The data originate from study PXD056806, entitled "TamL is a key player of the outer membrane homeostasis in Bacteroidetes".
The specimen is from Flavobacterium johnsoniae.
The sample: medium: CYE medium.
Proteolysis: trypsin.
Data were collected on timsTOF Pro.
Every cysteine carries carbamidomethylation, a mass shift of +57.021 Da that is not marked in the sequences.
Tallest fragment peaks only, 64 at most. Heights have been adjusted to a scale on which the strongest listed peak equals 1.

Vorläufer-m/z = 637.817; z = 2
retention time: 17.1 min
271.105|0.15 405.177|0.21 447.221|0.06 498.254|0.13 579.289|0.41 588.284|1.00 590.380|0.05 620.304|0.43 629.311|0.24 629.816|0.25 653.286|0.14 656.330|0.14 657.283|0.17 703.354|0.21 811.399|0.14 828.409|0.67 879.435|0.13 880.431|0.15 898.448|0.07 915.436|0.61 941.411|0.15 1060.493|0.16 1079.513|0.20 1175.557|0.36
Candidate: VPYSTATGYTSK
Estimated probability: 0.90
Mods: none
Calculated monoisotopic mass: 1273.6190 Da
Explained intensity: 67%
Bond coverage: 5 of 11
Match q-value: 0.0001
Source protein: SusC-like TonB-dependent receptor (Fjoh_0403, A5FMY7)
Species: Flavobacterium johnsoniae
Observed mass: 1273.619 Da
Marked peaks: 498.254: y4 | 656.330: y6 | 828.409: y8 | 915.436: y9 | 1175.557: y11 | 588.284: y11(2+) | 447.221: b4 | 811.399: y8-NH3 | 1060.493: y10-H2O | 579.289: y11-H2O(2+) | 629.311: parent-NH3(2+) | 629.816: parent-NH3(2+) 13C